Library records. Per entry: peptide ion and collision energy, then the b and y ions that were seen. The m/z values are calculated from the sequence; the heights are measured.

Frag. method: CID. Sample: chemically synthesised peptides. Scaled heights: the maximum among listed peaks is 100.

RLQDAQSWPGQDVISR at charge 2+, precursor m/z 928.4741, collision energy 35
262.151[1] [y2]
270.192[1] [b2]
375.235[2] [y3]
398.251[8] [b3]
436.235[1] [y8++]
474.303[46] [y4]
493.246[1] [b8++]
513.278[74] [b4]
529.275[1] [y9++]
541.773[1] [b9++]
570.283[1] [b10++]
572.791[2] [y10++]
584.315[4] [b5]
589.330[3] [y5]
634.313[1] [b11++]
672.339[1] [y12++]
712.374[5] [b6]
717.389[1] [y6]
741.360[3] [b13++]
774.410[3] [y7]
793.882[1] [y14++]
799.406[11] [b7]
841.418[2] [b15++]
850.424[2] [y15++]
871.463[26] [y8]
985.485[29] [b8]
1057.542[8] [y9]
1082.538[1] [b9]
1139.559[4] [b10]
1144.575[6] [y10]
1267.618[5] [b11]
1272.633[3] [y11]
1343.670[100] [y12]
1382.645[51] [b12]
1458.697[4] [y13]
1481.713[4] [b13]
1586.756[1] [y14]
1594.797[2] [b14]
1681.829[3] [b15]
1699.840[3] [y15]

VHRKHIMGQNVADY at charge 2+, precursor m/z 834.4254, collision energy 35
237.135[1] [b2]
297.108[1] [y2]
368.145[1] [y3]
393.236[4] [b3]
467.214[1] [y4]
480.271[1] [b8++]
521.331[15] [b4]
544.301[1] [b9++]
574.264[1] [y10++]
581.257[1] [y5]
601.322[6] [b10++]
638.311[1] [y11++]
650.856[19] [b11++]
658.390[4] [b5]
686.375[20] [b12++]
709.315[1] [y6]
716.362[5] [y12++]
743.888[100] [b13++]
766.337[1] [y7]
771.474[11] [b6]
784.891[3] [y13++]
897.377[4] [y8]
902.514[10] [b7]
959.536[2] [b8]
1010.461[2] [y9]
1087.594[4] [b9]
1147.520[7] [y10]
1201.637[1] [b10]
1275.615[3] [y11]
1300.706[1] [b11]
1371.743[1] [b12]
1431.716[2] [y12]

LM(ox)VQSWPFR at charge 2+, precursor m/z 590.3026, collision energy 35
175.119[2] [y1]
261.127[30] [b2]
303.163[1] [y4++]
322.187[4] [y2]
360.195[15] [b3]
410.709[1] [y6++]
419.240[92] [y3]
460.243[4] [y7++]
488.254[15] [b4]
533.761[10] [y8++]
575.286[16] [b5]
605.319[29] [y4]
692.352[50] [y5]
761.365[29] [b6]
820.410[45] [y6]
858.418[1] [b7]
919.478[100] [y7]
1005.486[5] [b8]
1066.514[1] [y8]

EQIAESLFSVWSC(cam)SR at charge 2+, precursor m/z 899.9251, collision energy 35
258.108[1] [b2]
262.151[1] [y2]
371.193[3] [b3]
422.182[13] [y3]
441.200[2] [y7++]
442.230[4] [b4]
509.214[56] [y4]
571.272[3] [b5]
571.277[3] [y9++]
658.304[6] [b6]
679.314[2] [y11++]
695.293[100] [y5]
771.375[24] [y13++]
771.388[24] [b7]
794.361[23] [y6]
835.404[6] [y14++]
881.393[95] [y7]
918.457[12] [b8]
1005.489[7] [b9]
1028.462[59] [y8]
1104.557[13] [b10]
1141.546[12] [y9]
1228.578[29] [y10]
1290.636[12] [b11]
1357.620[12] [y11]
1377.668[5] [b12]
1428.658[15] [y12]
1537.699[2] [b13]
1541.742[5] [y13]
1624.731[2] [b14]
1669.800[1] [y14]

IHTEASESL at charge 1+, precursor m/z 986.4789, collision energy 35
352.198[9] [b3]
435.209[2] [y4]
481.241[13] [b4]
506.246[6] [y5]
552.278[44] [b5]
635.288[5] [y6]
639.310[22] [b6]
736.336[26] [y7]
768.352[97] [b7]
855.384[100] [b8]
873.395[23] [y8]

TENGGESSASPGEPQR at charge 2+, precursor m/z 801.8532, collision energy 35
231.098[1] [b2]
303.178[1] [y2]
345.140[1] [b3]
400.230[44] [y3]
402.162[1] [b4]
421.212[1] [y8++]
459.183[1] [b5]
508.244[1] [y10++]
529.273[3] [y4]
586.294[4] [y5]
588.226[3] [b6]
601.276[1] [y12++]
629.787[1] [y13++]
675.258[2] [b7]
683.347[100] [y6]
686.808[15] [y14++]
751.329[1] [y15++]
762.290[3] [b8]
770.379[45] [y7]
833.327[7] [b9]
841.416[15] [y8]
920.359[23] [b10]
928.448[13] [y9]
1015.480[20] [y10]
1017.412[2] [b11]
1074.433[1] [b12]
1144.523[3] [y11]
1201.544[3] [y12]
1203.476[29] [b13]
1258.566[5] [y13]
1300.529[1] [b14]
1372.609[2] [y14]
1428.587[2] [b15]

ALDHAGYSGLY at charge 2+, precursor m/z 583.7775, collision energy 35
182.081[18] [y1]
185.128[1] [b2]
283.140[1] [b6++]
295.165[5] [y2]
300.155[1] [b3]
352.187[4] [y3]
436.698[10] [b9++]
439.219[9] [y4]
491.717[1] [y9++]
493.241[52] [b10++]
508.251[3] [b5]
548.259[1] [y10++]
565.273[9] [b6]
602.282[2] [y5]
659.304[2] [y6]
728.336[17] [b7]
730.341[2] [y7]
815.368[11] [b8]
867.400[1] [y8]
872.390[27] [b9]
982.427[4] [y9]
985.474[100] [b10]

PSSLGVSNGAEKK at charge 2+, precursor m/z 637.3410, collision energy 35
185.092[2] [b2]
272.124[8] [b3]
275.208[12] [y2]
367.196[12] [y7++]
385.208[9] [b4]
404.250[3] [y3]
442.230[7] [b5]
445.241[7] [y9++]
475.287[2] [y4]
501.783[8] [y10++]
532.309[11] [y5]
541.298[20] [b6]
545.299[53] [y11++]
564.288[3] [b12++]
588.815[32] [y12++]
628.330[69] [b7]
646.352[11] [y6]
733.384[70] [y7]
742.373[2] [b8]
799.394[2] [b9]
832.452[25] [y8]
870.432[2] [b10]
889.474[100] [y9]
999.474[23] [b11]
1002.558[18] [y10]
1089.590[22] [y11]
1127.569[20] [b12]
1176.622[9] [y12]

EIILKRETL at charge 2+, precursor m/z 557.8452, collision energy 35
233.150[4] [y2]
243.134[29] [b2]
299.202[1] [b5++]
323.698[3] [y5++]
356.218[19] [b3]
362.192[2] [y3]
377.253[1] [b6++]
380.240[21] [y6++]
436.782[100] [y7++]
441.774[8] [b7++]
469.302[10] [b4]
492.298[44] [b8++]
493.324[44] [y8++]
518.293[42] [y4]
597.397[1] [b5]
646.388[66] [y5]
753.498[4] [b6]
759.472[68] [y6]
872.556[41] [y7]
882.541[5] [b7]
983.588[1] [b8]
985.640[1] [y8]

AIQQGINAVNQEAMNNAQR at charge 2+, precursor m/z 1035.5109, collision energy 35
303.178[2] [y2]
313.187[2] [b3]
374.215[5] [y3]
441.246[2] [b4]
488.258[12] [y4]
498.267[4] [b5]
531.243[1] [y9++]
588.265[1] [y10++]
602.300[33] [y5]
611.351[11] [b6]
673.318[1] [y12++]
725.394[6] [b7]
730.339[1] [y13++]
733.341[40] [y6]
796.431[17] [b8]
804.378[45] [y7]
815.392[2] [y15++]
879.421[28] [y16++]
895.500[26] [b9]
933.421[32] [y8]
943.450[31] [y17++]
1009.543[20] [b10]
1061.479[23] [y9]
1137.601[12] [b11]
1175.522[100] [y10]
1266.644[15] [b12]
1274.591[34] [y11]
1337.681[13] [b13]
1345.628[28] [y12]
1459.671[48] [y13]
1468.721[12] [b14]
1572.755[4] [y14]
1582.764[6] [b15]
1629.776[13] [y15]
1696.807[4] [b16]
1757.835[2] [y16]
1767.844[3] [b17]
1885.893[1] [y17]
1895.903[5] [b18]

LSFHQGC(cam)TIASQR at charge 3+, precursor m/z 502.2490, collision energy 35
152.092[1] [y2++]
175.119[1] [y1]
201.123[6] [b2]
231.127[1] [y4++]
243.129[1] [b4++]
287.669[2] [y5++]
303.178[2] [y2]
335.669[1] [b6++]
338.193[2] [y6++]
348.192[1] [b3]
390.210[18] [y3]
415.684[4] [b7++]
418.208[1] [y7++]
461.247[69] [y4]
466.208[100] [b8++]
485.251[3] [b4]
510.748[1] [y9++]
522.750[15] [b9++]
558.269[10] [b10++]
574.331[12] [y5]
579.278[1] [y10++]
601.785[3] [b11++]
613.309[1] [b5]
652.812[16] [y11++]
665.814[1] [b12++]
670.331[1] [b6]
675.378[6] [y6]
696.328[7] [y12++]
830.361[3] [b7]
835.409[1] [y7]
892.431[1] [y8]
931.409[6] [b8]
1020.489[1] [y9]
1044.493[1] [b9]
1115.530[1] [b10]
1202.562[1] [b11]

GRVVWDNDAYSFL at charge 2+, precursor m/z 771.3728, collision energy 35
279.170[21] [y2]
313.198[3] [b3]
357.190[1] [b6++]
366.202[17] [y3]
412.267[15] [b4]
414.212[1] [b7++]
529.266[18] [y4]
588.775[7] [b10++]
598.346[21] [b5]
600.303[5] [y5]
632.291[23] [b11++]
705.826[88] [b12++]
713.373[16] [b6]
715.330[5] [y6]
827.416[9] [b7]
829.373[24] [y7]
942.443[13] [b8]
944.400[9] [y8]
1013.480[40] [b9]
1130.479[22] [y9]
1176.543[100] [b10]
1229.547[26] [y10]
1263.575[60] [b11]
1328.616[1] [y11]
1410.644[2] [b12]
1484.717[1] [y12]

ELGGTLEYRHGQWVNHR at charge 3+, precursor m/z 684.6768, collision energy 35
243.134[4] [b2]
263.148[1] [y4++]
300.155[2] [b3]
312.178[3] [y2]
356.188[2] [y5++]
357.177[3] [b4]
420.217[2] [y6++]
426.221[7] [y3]
448.728[9] [y7++]
458.225[3] [b5]
510.261[5] [b9++]
517.257[7] [y8++]
525.289[9] [y4]
571.309[5] [b6]
578.791[10] [b10++]
595.308[15] [y9++]
607.302[7] [b11++]
671.331[14] [b12++]
676.840[49] [y10++]
700.351[14] [b7]
711.369[16] [y5]
741.361[42] [y11++]
764.371[4] [b13++]
797.903[46] [y12++]
813.905[4] [b14++]
839.427[9] [y6]
848.427[14] [y13++]
863.415[3] [b8]
876.938[18] [y14++]
896.449[21] [y7]
905.448[100] [y15++]
939.456[15] [b16++]
961.990[5] [y16++]
1019.516[1] [b9]
1033.507[1] [y8]
1156.575[2] [b10]
1189.609[1] [y9]
1213.596[1] [b11]
1594.799[1] [y12]